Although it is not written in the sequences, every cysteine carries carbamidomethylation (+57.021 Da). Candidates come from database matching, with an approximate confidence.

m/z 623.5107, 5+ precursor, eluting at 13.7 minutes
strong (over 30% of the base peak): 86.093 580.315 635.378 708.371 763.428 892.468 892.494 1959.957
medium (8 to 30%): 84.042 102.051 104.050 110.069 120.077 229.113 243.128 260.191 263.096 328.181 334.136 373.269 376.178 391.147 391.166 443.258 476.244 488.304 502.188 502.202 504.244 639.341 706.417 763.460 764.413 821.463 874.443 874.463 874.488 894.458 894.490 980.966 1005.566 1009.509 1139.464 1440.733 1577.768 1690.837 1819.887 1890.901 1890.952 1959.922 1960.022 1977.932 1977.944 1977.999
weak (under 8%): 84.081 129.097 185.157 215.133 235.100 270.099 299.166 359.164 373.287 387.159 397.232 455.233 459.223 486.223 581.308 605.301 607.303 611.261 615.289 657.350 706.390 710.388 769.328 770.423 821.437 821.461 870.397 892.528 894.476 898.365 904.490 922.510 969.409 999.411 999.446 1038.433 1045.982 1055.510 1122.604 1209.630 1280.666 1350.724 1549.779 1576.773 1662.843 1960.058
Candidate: KGVSAHQITTGEACHLEASMIEGAFDLLK
Assignment confidence: 0.99
Next best: none
Mods: only the fixed ones
Chemical formula: C134H217N37O44S2
Calculated monoisotopic mass: 3112.5322 Da
Intensity explained: 42%
Cleavages seen: 20 of 28
Protein: Hydrogenase/urease maturation factor HypB (hypB, O25560)
Taxon: Helicobacter pylori
Neutral mass: 3112.517 Da
Annotation: 373.287 y3, 488.304 y4, 635.378 y5, 706.417 y6, 763.428 y7, 892.468 y8, 1005.566 y9, 1045.982 y19²⁺, 443.258 b5, 580.315 b6, 708.371 b7, 821.463 b8, 922.510 b9, 1209.630 b12, 1280.666 b13, 1577.768 b15, 1690.837 b16, 1819.887 b17, 607.303 b17³⁺, 1890.901 b18, 1977.944 b19, 874.463 y8-H2O, 904.490 b9-H2O, 1959.922 b19-H2O, 980.966 b19-NH3²⁺, 1662.843 a16, 84.081 imm K-NH3, 104.050 imm M, 110.069 imm H

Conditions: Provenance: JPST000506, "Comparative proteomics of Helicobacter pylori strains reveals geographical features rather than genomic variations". Sample conditions: organism: Helicobacter pylori. Digestion protease: trypsin.